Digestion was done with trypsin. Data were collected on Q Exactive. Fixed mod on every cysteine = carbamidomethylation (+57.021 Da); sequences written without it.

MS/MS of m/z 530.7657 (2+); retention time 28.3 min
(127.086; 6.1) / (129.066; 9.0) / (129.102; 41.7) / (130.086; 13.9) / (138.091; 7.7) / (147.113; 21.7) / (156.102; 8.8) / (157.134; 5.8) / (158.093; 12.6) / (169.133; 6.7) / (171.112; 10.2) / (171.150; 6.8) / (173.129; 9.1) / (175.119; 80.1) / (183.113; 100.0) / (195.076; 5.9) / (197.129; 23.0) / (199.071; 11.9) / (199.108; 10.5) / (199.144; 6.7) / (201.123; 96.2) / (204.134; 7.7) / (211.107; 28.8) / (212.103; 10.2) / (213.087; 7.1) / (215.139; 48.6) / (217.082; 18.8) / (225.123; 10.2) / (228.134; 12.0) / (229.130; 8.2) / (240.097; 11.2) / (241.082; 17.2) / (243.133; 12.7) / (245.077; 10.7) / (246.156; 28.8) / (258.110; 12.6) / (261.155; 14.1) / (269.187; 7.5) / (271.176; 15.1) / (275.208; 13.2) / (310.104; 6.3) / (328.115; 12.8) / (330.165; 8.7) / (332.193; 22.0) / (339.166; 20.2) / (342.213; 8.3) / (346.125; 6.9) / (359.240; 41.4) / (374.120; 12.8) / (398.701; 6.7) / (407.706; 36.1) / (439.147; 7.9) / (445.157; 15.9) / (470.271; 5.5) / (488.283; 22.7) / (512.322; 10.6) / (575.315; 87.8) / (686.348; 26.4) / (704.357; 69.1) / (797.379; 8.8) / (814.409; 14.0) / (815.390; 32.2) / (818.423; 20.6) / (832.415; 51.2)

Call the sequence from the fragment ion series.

The precursor appears at m/z 530.7657 with charge 2+; its neutral mass is 1059.517 Da.

Reading the y ions from the C-terminus, with water plus a proton (19.018) as the start:
y1 175.119: +156.101 = R
y2 246.156: +71.037 = A
y3 359.240: +113.084 = L/I
y4 488.283: +129.043 = E
y5 575.315: +87.032 = S
y6 704.357: +129.042 = E
y7 832.415: +128.058 = Q
Step from the last y ion to MH+: 228.11 = a gap that could be D + L/I, or E + V, or M + P

Putting the steps together: [228.11 Da]QESELAR. This is not a full sequence. Each L may be isoleucine.

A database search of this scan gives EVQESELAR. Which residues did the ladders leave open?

228.11 Da is EV, whose residues add up to 228.111.
Its calculated mass is 1059.520 Da, and the precursor gives 1059.517.

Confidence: 99%
Matched peaks: {"175.12": "y1", "246.16": "y2", "359.24": "y3", "488.28": "y4", "575.32": "y5", "704.36": "y6", "832.42": "y7", "158.09": "y1-NH3", "229.13": "y2-NH3", "342.21": "y3-NH3", "470.27": "y4-H2O", "686.35": "y6-H2O", "814.41": "y7-H2O", "407.71": "y7-H2O++", "211.11": "b2-H2O", "339.17": "b3-H2O", "201.12": "a2", "199.07": "internal ES-H2O", "215.14": "internal EL-CO", "217.08": "internal ES", "225.12": "internal EL-H2O", "228.13": "internal VQ", "240.10": "internal QE-H2O", "243.13": "internal EL", "258.11": "internal QE", "328.12": "internal ESE-H2O", "330.17": "internal SEL", "346.13": "internal ESE"}